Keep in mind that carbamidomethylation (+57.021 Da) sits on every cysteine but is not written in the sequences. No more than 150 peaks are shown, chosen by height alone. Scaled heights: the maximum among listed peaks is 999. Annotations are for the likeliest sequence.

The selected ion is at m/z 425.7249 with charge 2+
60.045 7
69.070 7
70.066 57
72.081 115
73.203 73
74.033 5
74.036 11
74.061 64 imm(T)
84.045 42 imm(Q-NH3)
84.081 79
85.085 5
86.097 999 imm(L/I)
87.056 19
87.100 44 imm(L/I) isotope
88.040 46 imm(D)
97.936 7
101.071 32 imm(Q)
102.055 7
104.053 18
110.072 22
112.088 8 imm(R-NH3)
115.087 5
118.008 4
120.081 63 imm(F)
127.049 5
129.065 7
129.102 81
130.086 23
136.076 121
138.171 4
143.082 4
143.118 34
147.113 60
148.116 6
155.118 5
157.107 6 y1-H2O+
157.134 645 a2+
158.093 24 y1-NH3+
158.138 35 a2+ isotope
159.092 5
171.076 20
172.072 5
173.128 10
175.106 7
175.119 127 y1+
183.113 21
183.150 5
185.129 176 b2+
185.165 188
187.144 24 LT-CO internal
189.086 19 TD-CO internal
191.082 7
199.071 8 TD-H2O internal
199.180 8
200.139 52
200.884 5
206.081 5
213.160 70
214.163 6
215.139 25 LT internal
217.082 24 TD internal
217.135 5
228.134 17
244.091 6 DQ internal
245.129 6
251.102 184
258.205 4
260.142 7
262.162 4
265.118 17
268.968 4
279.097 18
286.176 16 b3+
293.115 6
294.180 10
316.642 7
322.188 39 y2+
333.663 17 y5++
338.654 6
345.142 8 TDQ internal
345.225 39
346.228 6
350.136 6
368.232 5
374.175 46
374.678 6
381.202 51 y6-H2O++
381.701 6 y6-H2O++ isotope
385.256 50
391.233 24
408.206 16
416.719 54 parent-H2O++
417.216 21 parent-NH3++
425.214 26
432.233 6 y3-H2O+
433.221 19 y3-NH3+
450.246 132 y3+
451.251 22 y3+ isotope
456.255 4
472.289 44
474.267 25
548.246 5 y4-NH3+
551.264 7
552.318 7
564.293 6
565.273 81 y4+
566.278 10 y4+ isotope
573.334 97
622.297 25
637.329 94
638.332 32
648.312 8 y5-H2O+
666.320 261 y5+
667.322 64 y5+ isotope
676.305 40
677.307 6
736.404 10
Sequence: ALTDQFR (98%)
Modifications: none | Molecular formula: C37H59N11O12 | Calculated mass: 849.4345 Da | Error: +0.9 ppm | Bond coverage: 5 of 6 | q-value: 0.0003 | Protein match: EF-hand domain-containing protein (NEMVEDRAFT_v1g81972, A7RI54) | Position in protein: 137-143 | Species: Nematostella vectensis | Precursor neutral mass: 849.435 Da | Order not shown by the fragments: A1-L2

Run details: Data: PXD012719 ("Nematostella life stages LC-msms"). Source species: Nematostella vectensis. The enzyme used for digestion was trypsin. Acquired on Q Exactive with HCD.